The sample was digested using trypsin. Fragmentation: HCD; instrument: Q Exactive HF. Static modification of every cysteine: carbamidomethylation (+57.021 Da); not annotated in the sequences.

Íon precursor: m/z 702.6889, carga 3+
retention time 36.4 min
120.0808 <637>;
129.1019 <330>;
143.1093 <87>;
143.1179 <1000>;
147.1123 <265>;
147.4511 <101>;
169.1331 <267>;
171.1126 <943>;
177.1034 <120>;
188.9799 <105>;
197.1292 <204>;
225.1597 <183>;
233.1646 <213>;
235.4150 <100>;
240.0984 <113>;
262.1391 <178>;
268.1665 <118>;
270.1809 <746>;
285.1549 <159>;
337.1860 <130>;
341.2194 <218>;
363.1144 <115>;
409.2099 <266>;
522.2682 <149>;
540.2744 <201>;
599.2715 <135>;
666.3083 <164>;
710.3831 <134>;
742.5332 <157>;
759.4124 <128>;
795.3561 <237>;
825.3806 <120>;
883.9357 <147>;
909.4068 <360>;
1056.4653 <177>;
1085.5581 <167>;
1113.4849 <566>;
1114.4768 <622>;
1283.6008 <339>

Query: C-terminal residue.
K, lysine.

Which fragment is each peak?
a2 (143.1179), b2 (171.1126), b3 (270.1809), F immonium (120.0808), y9 (1113.4849), y7 (909.4068), y11 (1283.6008), y1-H2O (129.1019), internal PV-CO (169.1331), y3 (409.2099), y1 (147.1123), y6 (795.3561), b4 (341.2194), internal PV (197.1292), internal PVGTQG (540.2744), y2 (262.1391), y8 (1056.4653), y5 (666.3083), internal VAP (268.1665)

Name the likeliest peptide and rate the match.
1) AVVAPVGTQGLGFNEQEFDK [0.99]

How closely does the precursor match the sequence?
That is an error of +0.9 ppm, since the calculated m/z is 702.6883.

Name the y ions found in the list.
y1, y2, y3, y5, y6, y7, y8, y9 and y11.

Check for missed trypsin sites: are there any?
The peptide contains none.

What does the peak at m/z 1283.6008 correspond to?
m/z 1283.6008 is y11: the last 11 residues (GLGFNEQEFDK), charge 1+.